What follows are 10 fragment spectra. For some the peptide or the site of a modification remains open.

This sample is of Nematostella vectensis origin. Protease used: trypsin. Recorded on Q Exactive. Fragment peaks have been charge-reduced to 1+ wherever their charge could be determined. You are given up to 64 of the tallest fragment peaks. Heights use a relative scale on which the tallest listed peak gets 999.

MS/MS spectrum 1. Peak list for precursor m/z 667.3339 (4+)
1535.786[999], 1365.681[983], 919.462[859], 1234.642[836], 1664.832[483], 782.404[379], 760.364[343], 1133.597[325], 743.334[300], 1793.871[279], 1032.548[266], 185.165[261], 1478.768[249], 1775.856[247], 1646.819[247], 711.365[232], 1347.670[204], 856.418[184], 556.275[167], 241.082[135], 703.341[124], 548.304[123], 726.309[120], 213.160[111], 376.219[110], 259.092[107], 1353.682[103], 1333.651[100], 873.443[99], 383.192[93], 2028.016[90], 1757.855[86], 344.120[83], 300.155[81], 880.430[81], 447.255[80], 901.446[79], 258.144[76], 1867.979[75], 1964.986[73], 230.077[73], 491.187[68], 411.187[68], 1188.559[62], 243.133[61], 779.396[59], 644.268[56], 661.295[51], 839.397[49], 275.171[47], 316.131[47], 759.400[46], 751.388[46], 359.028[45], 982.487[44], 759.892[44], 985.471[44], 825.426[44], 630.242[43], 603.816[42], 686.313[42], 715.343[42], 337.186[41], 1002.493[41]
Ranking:
  VINDNFGLEEGLMTTIHAYTATQK: near certain, 99%
Elemental formula: C117H184N30O39S
Error: +0.3 ppm
Source protein: Glyceraldehyde-3-phosphate dehydrogenase (NEMVEDRAFT_v1g243086, A7S5Y2)
Neutral mass: 2665.306 Da
Assigned peaks:
185.165  a2
213.160  b2
230.077  internal ND
241.082  internal EE-18
243.133  internal LE
258.144  y2-17
259.092  internal EE
275.171  y2
300.155  internal GLE
344.120  internal NDN
376.219  y3
383.192  y7-17^2+
447.255  y4
491.187  internal NDNF
548.304  y5
556.275  b5
686.313  b6-17
703.341  b6
711.365  y6
743.334  b7-17
760.364  b7
782.404  y7
856.418  y23^3+
873.443  b8
901.446  y8-18
919.462  y8
982.487  y18^2+
985.471  b9-17
1002.493  b9
1032.548  y9
1133.597  y10
1188.559  b11
1234.642  y11
1333.651  p^2+
1347.670  y12-18
1365.681  y12
1478.768  y13
1535.786  y14
1646.819  y15-18
1664.832  y15
1775.856  y16-18
1793.871  y16

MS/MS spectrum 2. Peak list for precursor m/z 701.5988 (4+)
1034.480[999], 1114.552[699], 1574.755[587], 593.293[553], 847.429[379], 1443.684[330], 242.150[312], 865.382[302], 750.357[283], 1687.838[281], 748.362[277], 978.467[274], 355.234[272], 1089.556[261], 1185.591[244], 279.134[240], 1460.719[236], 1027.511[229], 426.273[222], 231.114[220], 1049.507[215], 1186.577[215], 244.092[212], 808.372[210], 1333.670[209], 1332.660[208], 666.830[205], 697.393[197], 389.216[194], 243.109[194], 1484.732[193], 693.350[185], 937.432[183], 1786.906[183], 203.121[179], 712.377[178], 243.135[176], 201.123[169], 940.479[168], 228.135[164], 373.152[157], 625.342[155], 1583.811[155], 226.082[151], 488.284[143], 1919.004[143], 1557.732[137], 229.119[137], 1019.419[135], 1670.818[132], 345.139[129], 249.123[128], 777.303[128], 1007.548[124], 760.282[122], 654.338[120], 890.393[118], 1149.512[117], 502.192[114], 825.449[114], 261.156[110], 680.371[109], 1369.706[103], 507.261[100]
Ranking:
  QLIDQVVQTALSETQDPEDVSC[Carbamidomethyl]TVK: very likely, 90%
Elemental formula: C117H195N31O46S
Error: +2.4 ppm
Source protein: Clathrin heavy chain (NEMVEDRAFT_v1g163153, A7RVC0)
Neutral mass: 2802.366 Da
Assigned peaks:
242.150  b2
355.234  b3
507.261  y4
680.371  b6-17
693.350  y6
697.393  b6
937.432  y8
1007.548  b9-18
1034.480  y9
1149.512  y10

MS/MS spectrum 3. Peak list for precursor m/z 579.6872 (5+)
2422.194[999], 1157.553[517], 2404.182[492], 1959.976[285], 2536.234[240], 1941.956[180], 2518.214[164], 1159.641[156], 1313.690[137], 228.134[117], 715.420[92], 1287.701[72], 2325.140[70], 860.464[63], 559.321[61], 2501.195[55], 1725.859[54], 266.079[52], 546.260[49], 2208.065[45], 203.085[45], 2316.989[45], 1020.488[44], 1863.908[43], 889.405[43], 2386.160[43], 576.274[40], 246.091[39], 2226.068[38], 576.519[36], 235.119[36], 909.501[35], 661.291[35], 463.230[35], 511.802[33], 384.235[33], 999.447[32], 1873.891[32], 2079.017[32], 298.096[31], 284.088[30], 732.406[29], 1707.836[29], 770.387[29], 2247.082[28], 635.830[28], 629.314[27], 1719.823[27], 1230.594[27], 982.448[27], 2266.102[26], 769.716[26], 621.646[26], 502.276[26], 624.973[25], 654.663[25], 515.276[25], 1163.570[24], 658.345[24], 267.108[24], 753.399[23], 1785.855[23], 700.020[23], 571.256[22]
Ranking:
  GVAMNPVEHPHGGGNH[Oxidation]QHIGHPSTVRR: very likely, 85%
  GVAMNPVEHPH[Oxidation]GGGNHQHIGHPSTVRR: long shot, 5%
The site of the modification is ambiguous.
Elemental formula: C121H188N46O36S
Error: -0.7 ppm
Source protein: Large ribosomal subunit protein uL2 (NEMVEDRAFT_v1g234970, A7S5T9)
Neutral mass: 2893.400 Da
Assigned peaks for the first candidate:
203.085  internal AM
228.134  b3
235.119  internal HP
246.091  internal MN
267.108  internal EH
463.230  internal PVEH
621.646  y17^3+
715.420  y6
909.501  y8
1159.641  y10
1287.701  y11
1725.859  y16
1941.956  y18-18
1959.976  y18
2079.017  y19-18
2208.065  y20-18
2226.068  y20
2325.140  y21
2404.182  y22-18
2422.194  y22
2518.214  y23-18
2536.234  y23

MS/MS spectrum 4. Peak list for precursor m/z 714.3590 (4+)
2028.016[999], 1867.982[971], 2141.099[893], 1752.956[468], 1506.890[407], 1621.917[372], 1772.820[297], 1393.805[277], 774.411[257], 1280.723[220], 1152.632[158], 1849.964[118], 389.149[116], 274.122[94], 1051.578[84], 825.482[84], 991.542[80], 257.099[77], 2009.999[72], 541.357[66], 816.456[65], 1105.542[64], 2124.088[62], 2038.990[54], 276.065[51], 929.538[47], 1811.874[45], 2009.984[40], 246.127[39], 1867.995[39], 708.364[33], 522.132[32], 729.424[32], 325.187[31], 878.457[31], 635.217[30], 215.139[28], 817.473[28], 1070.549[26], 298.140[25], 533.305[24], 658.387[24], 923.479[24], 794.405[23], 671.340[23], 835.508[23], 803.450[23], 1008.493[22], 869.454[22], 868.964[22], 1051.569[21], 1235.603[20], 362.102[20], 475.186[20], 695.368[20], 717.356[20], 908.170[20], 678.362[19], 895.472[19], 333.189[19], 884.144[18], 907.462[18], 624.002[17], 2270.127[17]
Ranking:
  AAGGVDVFVGGIGPDGHIAFNEPGSSLASR: toss-up, 60%
  something else: toss-up, 40%
Neutral mass: 2853.407 Da
Assigned peaks:
333.189  y3
533.305  y5
717.356  b8
774.411  y8
1235.603  y12
1811.874  y18
2038.990  y21

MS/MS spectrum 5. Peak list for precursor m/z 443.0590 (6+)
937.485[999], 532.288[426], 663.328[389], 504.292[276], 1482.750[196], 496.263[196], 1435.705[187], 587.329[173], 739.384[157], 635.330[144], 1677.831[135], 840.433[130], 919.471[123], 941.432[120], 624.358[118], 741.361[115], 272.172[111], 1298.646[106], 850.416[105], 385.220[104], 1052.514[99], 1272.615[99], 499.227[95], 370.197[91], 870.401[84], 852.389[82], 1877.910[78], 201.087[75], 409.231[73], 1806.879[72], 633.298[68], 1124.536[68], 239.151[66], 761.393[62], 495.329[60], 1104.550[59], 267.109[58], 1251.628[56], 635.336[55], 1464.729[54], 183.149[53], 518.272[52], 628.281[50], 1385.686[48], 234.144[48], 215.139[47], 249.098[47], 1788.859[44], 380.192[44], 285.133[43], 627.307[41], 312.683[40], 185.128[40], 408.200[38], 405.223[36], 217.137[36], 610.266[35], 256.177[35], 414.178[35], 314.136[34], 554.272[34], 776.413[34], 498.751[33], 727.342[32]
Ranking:
  VREFMLAEIEHFVDPTDKSHPR: near certain, 99%
Elemental formula: C118H181N33O35S
Error: -0.6 ppm
Source protein: Glycine--tRNA ligase (NEMVEDRAFT_v1g162025, A7RRU7)
Neutral mass: 2652.310 Da
Assigned peaks:
185.128  internal LA
201.087  internal AE
239.151  b2-17
249.098  internal EH-18
256.177  b2
267.109  internal EH
272.172  y2
285.133  internal HF
312.683  y5^2+
314.136  internal DPT
370.197  y6^2+
380.192  internal IEH
385.220  b3
409.231  y3
414.178  internal EHF
496.263  y4
499.227  internal HFVD
504.292  a4
532.288  b4
624.358  y5
635.336  a5
663.328  b5
739.384  y6
776.413  b6
840.433  y7
850.416  b14-17^2+
919.471  y8-18
937.485  y8
1052.514  y9
1298.646  y11
1435.705  y12
1677.831  y14
1788.859  y15-18
1806.879  y15
1877.910  y16

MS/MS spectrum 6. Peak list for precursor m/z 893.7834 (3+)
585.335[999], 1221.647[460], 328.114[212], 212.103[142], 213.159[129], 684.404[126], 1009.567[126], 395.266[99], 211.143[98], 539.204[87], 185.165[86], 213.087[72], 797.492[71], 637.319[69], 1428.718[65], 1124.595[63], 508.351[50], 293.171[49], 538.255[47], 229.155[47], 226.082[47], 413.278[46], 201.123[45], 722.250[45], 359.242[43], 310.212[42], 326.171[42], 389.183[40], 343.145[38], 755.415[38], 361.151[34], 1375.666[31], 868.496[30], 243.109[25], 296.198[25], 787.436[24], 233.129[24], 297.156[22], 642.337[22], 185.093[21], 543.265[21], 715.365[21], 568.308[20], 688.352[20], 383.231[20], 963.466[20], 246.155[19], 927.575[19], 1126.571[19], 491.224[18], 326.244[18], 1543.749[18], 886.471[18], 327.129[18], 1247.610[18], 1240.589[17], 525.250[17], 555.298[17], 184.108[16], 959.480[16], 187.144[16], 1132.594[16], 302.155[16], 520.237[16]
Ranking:
  VLLSIC[Carbamidomethyl]SLMDDPNPDDPLVPEIAR: near certain, 99%
Elemental formula: C116H191N29O39S2
Error: -0.4 ppm
Source protein: E2 ubiquitin-conjugating enzyme (NEMVEDRAFT_v1g236730, A7RXR8)
Neutral mass: 2678.328 Da
Assigned peaks:
184.108  internal PN-28
185.093  internal DP-28
185.165  a2
201.123  internal LS
211.143  internal PL
212.103  internal PN
213.087  internal DP
213.159  b2
246.155  y2
293.171  y5^2+
310.212  internal PLV
326.171  internal DPL
326.244  b3
327.129  internal DPN
328.114  internal DDP
359.242  y3
395.266  b4-18
413.278  b4
508.351  b5-18
568.308  y5-17
585.335  y5
637.319  internal PDDPLV
684.404  y6
755.415  b7-18
797.492  y7
868.496  b8-18
1009.567  y9
1124.595  y10
1221.647  y11
1247.610  b11

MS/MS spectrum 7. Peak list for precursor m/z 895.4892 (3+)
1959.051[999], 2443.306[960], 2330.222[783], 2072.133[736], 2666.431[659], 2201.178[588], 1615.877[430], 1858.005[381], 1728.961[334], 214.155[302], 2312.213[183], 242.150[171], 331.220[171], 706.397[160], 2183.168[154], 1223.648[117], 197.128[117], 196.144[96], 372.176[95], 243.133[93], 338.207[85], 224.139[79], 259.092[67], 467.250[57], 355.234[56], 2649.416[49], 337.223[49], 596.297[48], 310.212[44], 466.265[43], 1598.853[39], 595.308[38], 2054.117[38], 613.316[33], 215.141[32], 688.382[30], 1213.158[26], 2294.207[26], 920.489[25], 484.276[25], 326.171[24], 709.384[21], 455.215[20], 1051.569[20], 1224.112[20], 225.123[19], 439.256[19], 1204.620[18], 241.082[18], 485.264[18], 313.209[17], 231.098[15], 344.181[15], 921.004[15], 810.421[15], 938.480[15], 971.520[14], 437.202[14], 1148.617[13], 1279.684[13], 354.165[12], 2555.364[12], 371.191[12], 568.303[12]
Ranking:
  QIIEELTELPVVVELASDFLDRR: very likely, 90%
Elemental formula: C120H198N30O39
Error: +0.9 ppm
Source protein: glutamine--fructose-6-phosphate transaminase (isomerizing) (NEMVEDRAFT_v1g175439, A7SXV0)
Neutral mass: 2683.446 Da
Assigned peaks:
197.128  internal PV
214.155  a2
215.141  internal LT
224.139  b2-18
225.123  b2-17
231.098  internal TE
241.082  internal EE-18
242.150  b2
243.133  internal IE
259.092  internal EE
310.212  internal LPV
313.209  y2-18
326.171  internal ELT-18
331.220  y2
337.223  b3-18
338.207  b3-17
344.181  internal ELT
354.165  internal IEE-18
355.234  b3
372.176  internal IEE
439.256  internal ELPV
466.265  b4-18
467.250  b4-17
484.276  b4
485.264  internal IIEE
595.308  b5-18
596.297  b5-17
613.316  b5
688.382  y5-18
706.397  y5
810.421  b7-17
938.480  b8-18
971.520  y17-17^2+
1051.569  b9-18
1148.617  b10-18
1213.158  y21-18^2+
1598.853  y14-17
1615.877  y14
1728.961  y15
1858.005  y16
1959.051  y17
2054.117  y18-18
2072.133  y18
2183.168  y19-18
2201.178  y19
2312.213  y20-18
2330.222  y20
2443.306  y21

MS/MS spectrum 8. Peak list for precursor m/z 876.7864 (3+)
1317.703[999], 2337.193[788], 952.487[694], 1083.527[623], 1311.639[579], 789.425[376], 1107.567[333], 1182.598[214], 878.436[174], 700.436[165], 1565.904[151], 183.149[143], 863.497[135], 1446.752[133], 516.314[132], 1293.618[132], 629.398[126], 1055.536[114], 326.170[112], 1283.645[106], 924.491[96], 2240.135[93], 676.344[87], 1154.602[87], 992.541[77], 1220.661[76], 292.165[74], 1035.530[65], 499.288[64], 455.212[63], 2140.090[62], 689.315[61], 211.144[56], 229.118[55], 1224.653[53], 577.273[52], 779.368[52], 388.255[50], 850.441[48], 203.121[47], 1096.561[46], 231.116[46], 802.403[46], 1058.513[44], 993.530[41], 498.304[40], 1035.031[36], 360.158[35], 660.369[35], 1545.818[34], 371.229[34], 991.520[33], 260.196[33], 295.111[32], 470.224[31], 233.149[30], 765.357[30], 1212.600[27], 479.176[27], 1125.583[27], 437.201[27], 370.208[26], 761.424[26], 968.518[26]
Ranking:
  SRGFEVLYMVEPIDEYAIQQLK: near certain, 99%
Elemental formula: C120H186N28O36S
Error: +2.6 ppm
Neutral mass: 2627.337 Da
Assigned peaks:
183.149  internal PI-28
203.121  internal MV-28
211.144  internal PI
229.118  internal EV
231.116  internal MV
260.196  y2
295.111  internal YM
326.170  internal VEP
360.158  internal MVE
370.208  internal IQQ
371.229  y3-17
388.255  y3
455.212  internal EPID
479.176  internal DEYA
498.304  y4-18
499.288  y4-17
516.314  y4
577.273  b5
629.398  y5
676.344  b6
689.315  internal PIDEYA
700.436  y6
789.425  b7
863.497  y7
924.491  a8
952.487  b8
992.541  y8
1055.536  a9
1083.527  b9
1107.567  y9
1154.602  a10
1182.598  b10
1220.661  y10
1283.645  a11
1293.618  b11-18
1311.639  b11
1317.703  y11
1446.752  y12
1545.818  y13

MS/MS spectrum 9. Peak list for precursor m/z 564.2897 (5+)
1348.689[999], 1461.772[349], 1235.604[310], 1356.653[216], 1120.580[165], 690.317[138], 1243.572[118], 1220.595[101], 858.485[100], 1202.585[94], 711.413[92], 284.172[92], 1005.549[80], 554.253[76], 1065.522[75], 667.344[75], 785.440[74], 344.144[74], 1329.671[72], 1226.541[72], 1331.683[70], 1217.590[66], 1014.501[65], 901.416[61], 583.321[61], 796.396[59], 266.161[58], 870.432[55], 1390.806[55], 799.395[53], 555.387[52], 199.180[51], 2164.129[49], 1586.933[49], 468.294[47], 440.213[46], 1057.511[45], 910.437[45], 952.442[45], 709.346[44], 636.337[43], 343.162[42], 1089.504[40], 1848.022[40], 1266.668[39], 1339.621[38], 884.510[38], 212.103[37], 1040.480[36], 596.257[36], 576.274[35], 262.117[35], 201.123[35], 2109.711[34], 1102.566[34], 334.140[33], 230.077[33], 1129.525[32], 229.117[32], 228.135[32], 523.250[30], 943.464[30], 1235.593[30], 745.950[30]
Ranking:
  DAFNKNPNLDNLLLDDFFKDAIHK: near certain, 99%
Elemental formula: C128H193N33O39
Error: -0.4 ppm
Neutral mass: 2816.412 Da
Assigned peaks:
201.123  internal LD-28
212.103  internal NP
228.135  internal NL
229.117  internal LD
230.077  internal DN
262.117  internal FN
266.161  y2-18
284.172  y2
334.140  b3
343.162  internal NLD
344.144  internal LDD
440.213  internal PNLD
468.294  y4
554.253  internal PNLDN
576.274  b5
583.321  y5
667.344  internal PNLDNL
690.317  b6
711.413  y6
858.485  y7
901.416  b8
1005.549  y8
1014.501  b9
1102.566  y9-18
1120.580  y9
1129.525  b10
1202.585  b21-17^2+
1217.590  y10-18
1226.541  b11-17
1235.604  y10
1243.572  b11
1339.621  b12-17
1348.689  y11
1356.653  b12
1461.772  y12

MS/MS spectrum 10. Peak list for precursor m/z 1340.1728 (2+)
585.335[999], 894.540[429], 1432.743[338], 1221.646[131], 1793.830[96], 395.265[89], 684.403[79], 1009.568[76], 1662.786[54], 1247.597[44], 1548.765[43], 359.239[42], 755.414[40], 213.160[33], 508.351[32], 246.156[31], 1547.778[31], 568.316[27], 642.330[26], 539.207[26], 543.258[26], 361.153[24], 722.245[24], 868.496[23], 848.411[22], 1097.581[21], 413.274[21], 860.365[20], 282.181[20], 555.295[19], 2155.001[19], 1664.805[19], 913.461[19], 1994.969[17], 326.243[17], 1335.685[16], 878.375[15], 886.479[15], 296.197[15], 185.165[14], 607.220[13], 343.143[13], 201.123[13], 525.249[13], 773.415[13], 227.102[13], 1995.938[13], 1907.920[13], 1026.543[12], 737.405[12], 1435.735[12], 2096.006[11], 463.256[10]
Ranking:
  VLLSIC[Carbamidomethyl]SLMDDPNPDDPLVPEIAR: near certain, 99%
Elemental formula: C116H191N29O39S2
Error: +0.6 ppm
Source protein: E2 ubiquitin-conjugating enzyme (NEMVEDRAFT_v1g236730, A7RXR8)
Neutral mass: 2678.331 Da
Assigned peaks:
185.165  a2
201.123  internal LS
213.160  b2
227.102  internal PE
246.156  y2
326.243  b3
343.143  internal SIC[Carbamidomethyl]-18
359.239  y3
361.153  internal SIC[Carbamidomethyl]
395.265  b4-18
413.274  b4
508.351  b5-18
539.207  internal PNPDD
585.335  y5
684.403  y6
755.414  b7-18
773.415  b7
868.496  b8-18
894.540  y8
1009.568  y9
1221.646  y11
1247.597  b11
1335.685  y12
1432.743  y13
1547.778  y14
1662.786  y15
1793.830  y16
1995.938  b18